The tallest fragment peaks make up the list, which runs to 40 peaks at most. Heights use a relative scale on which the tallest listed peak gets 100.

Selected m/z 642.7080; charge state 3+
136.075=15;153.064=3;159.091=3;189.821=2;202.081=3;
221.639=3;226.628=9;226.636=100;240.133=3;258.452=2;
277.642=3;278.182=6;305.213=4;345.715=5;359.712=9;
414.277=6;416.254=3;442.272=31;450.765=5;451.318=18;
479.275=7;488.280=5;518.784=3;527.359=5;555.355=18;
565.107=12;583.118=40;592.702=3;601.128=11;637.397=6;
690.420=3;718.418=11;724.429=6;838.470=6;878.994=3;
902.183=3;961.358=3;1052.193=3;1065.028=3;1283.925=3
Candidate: (tmtpro)-HIYLSGINSWK(tmtpro)
Estimated confidence: secure, 99%
Alternative assignments: none
Modifications: a TMTpro tag on the N-terminus and a TMTpro tag on K11 | Elemental formula: C78[13C]14H142N18[15N]4O22 | Calculated monoisotopic mass: 1925.1020 Da | Precursor mass error: +0.1 ppm | Explained intensity: 45% | Cleavages seen: 9 of 10 | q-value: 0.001 | Taxon: Mus musculus | Neutral mass: 1925.102 Da | Residues whose order the peaks leave open: S5-G6
Peak identities: imm. Y (136.075), imm. W (159.091), int. NS (202.081), b1++ (221.639), b2++ (278.182), cleaved tag (305.213), b3++ (359.712), a1+ (414.277), b4++ (416.254), b1+ (442.272), b5-H2O++ (450.765), y1+ (451.318), b6-H2O++ (479.275), b6++ (488.280), a2+ (527.359), b2+ (555.355), y2+ (637.397), a3+ (690.420), b3+ (718.418), y3+ (724.429), y4+ (838.470)

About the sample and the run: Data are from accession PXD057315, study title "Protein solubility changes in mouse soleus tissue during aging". Source organism: Mus musculus. Digestion enzyme: trypsin. The instrument was Orbitrap Exploris 480, and the fragmentation method was HCD.